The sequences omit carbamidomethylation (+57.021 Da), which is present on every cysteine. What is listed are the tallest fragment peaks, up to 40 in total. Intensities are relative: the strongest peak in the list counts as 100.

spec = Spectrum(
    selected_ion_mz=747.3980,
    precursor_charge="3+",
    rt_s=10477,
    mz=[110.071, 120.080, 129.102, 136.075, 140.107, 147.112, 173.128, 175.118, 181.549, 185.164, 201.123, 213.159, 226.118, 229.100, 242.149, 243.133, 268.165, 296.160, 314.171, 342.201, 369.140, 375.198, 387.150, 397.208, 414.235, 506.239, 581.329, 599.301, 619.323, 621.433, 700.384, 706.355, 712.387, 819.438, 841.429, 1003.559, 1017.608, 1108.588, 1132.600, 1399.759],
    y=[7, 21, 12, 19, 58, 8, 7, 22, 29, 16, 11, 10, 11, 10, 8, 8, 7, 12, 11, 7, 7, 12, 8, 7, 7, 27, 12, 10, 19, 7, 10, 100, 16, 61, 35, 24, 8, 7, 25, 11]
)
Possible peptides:
- VIEEQLEPAVEK[+56.0262]ISIMAER - 90%
Chemical formula: C98H166N24O33S | Calculated monoisotopic mass: 2239.1770 Da | Intensity explained: 72% | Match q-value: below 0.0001 | From protein: Leucine-rich PPR motif-containing protein, mitochondrial (LRPPRC, P42704) | Organism: Homo sapiens
Fragment matches: 173.128 -> IS-28 internal | 175.118 -> y(1) | 185.164 -> a(2) | 201.123 -> IS internal | 213.159 -> b(2) | 242.149 -> QL internal | 243.133 -> IE internal | 268.165 -> PAV internal | 296.160 -> EK[+56.0262]-18 internal | 314.171 -> EK[+56.0262] internal | 342.201 -> b(3) | 369.140 -> EEQ-18 internal | 375.198 -> y(3) | 387.150 -> EEQ internal | 397.208 -> EPAV internal | 506.239 -> y(4) | 581.329 -> PAVEK[+56.0262] internal | 599.301 -> b(5) | 619.323 -> y(5) | 700.384 -> y(12)^2+ | 706.355 -> y(6) | 712.387 -> b(6) | 819.438 -> y(7) | 841.429 -> b(7) | 1003.559 -> y(8) | 1108.588 -> b(10) | 1132.600 -> y(9) | 1399.759 -> y(12)

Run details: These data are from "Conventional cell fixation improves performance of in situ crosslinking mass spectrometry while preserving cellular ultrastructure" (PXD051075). Species in the dataset: Escherichia coli and Homo sapiens. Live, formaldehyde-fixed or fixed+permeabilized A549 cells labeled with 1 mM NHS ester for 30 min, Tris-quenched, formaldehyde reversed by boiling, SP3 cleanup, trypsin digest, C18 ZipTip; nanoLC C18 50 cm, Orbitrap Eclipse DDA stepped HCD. Sample details: strain: A549; material: cells; treatment: 4% formaldehyde fixation; dose: 1 mM labeling reagent; time: 30 min labeling; medium: Ham's F-12K with 10% FBS. The protease used was trypsin. How were the spectra acquired? On Orbitrap Eclipse, using HCD.